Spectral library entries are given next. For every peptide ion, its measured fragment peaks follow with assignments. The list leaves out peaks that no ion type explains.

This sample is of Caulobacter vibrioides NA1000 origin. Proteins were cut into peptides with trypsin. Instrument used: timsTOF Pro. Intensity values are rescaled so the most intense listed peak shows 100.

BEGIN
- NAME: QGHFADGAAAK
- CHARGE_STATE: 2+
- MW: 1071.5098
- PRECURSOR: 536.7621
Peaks
Mz 218.149 Int 4 = y2
Mz 257.138 Int 5 = internal HF-CO
Mz 262.128 Int 6 = b5-H2O++
Mz 271.139 Int 2 = internal GAAA
Mz 285.133 Int 5 = internal HF
Mz 289.185 Int 9 = y3
Mz 305.135 Int 6 = b3-H2O
Mz 306.118 Int 25 = b3-NH3
Mz 315.130 Int 3 = internal ADGA
Mz 323.145 Int 14 = b3
Mz 360.227 Int 4 = y4
Mz 417.245 Int 21 = y5
Mz 442.220 Int 5 = a4
Mz 452.203 Int 5 = b4-H2O
Mz 453.188 Int 18 = b4-NH3
Mz 470.214 Int 7 = b4
Mz 471.198 Int 7 = internal HFAD
Mz 513.257 Int 2 = a5
Mz 523.242 Int 4 = b5-H2O
Mz 524.225 Int 11 = b5-NH3
Mz 527.753 Int 100 = p-H2O++
Mz 532.271 Int 21 = y6
Mz 541.251 Int 6 = b5
Mz 603.309 Int 54 = y7
Mz 656.281 Int 5 = b6
Mz 695.287 Int 6 = b7-H2O
Mz 696.277 Int 22 = b7-NH3
Mz 713.299 Int 9 = b7
Mz 750.378 Int 62 = y8
Mz 756.341 Int 6 = a8
Mz 766.327 Int 5 = b8-H2O
Mz 784.336 Int 18 = b8
Mz 837.358 Int 26 = b9-H2O
Mz 855.375 Int 15 = b9
Mz 887.438 Int 74 = y9
Mz 908.394 Int 12 = b10-H2O
Mz 926.415 Int 3 = b10
Mz 944.460 Int 24 = y10
Mz 1072.518 Int 54 = p
END
Reliability: 0.99

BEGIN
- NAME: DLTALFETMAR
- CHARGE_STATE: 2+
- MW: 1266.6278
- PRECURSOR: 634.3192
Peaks
Mz 312.155 Int 40 = b3-H2O
Mz 330.166 Int 10 = b3
Mz 377.202 Int 22 = y3
Mz 383.193 Int 20 = b4-H2O
Mz 401.203 Int 12 = b4
Mz 434.216 Int 14 = y7++
Mz 478.237 Int 9 = y4
Mz 514.282 Int 11 = b5
Mz 607.283 Int 100 = y5
Mz 625.819 Int 11 = p-NH3++
Mz 643.347 Int 11 = b6-H2O
Mz 754.352 Int 100 = y6
Mz 790.400 Int 9 = b7
Mz 867.436 Int 77 = y7
Mz 938.461 Int 32 = y8
Mz 1039.529 Int 36 = y9
END
Reliability: 0.99

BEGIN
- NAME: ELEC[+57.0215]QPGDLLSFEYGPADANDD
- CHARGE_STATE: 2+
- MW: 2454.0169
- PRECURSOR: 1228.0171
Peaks
Mz 230.075 Int 6 = internal ND
Mz 355.162 Int 11 = internal PADA
Mz 372.174 Int 14 = b3
Mz 434.149 Int 18 = y4
Mz 514.195 Int 14 = b4-H2O
Mz 532.157 Int 12 = y5-NH3
Mz 532.211 Int 31 = b4
Mz 549.170 Int 16 = y5
Mz 584.230 Int 6 = internal PADAND
Mz 660.264 Int 79 = b5
Mz 699.267 Int 9 = y7-H2O
Mz 700.254 Int 6 = y7-NH3
Mz 717.262 Int 76 = y7
Mz 757.253 Int 7 = y8-NH3
Mz 757.318 Int 9 = b6
Mz 774.289 Int 100 = y8
Mz 920.320 Int 7 = y9-NH3
Mz 929.368 Int 21 = b8
Mz 937.353 Int 48 = y9
Mz 1042.457 Int 14 = b9
Mz 1066.393 Int 30 = y10
Mz 1155.537 Int 84 = b10
Mz 1213.472 Int 17 = y11
Mz 1219.003 Int 17 = p-H2O++
Mz 1242.582 Int 14 = b11
Mz 1283.475 Int 10 = y12-NH3
Mz 1300.501 Int 21 = y12
Mz 1371.609 Int 9 = b12-H2O
Mz 1389.634 Int 12 = b12
END
Reliability: 0.99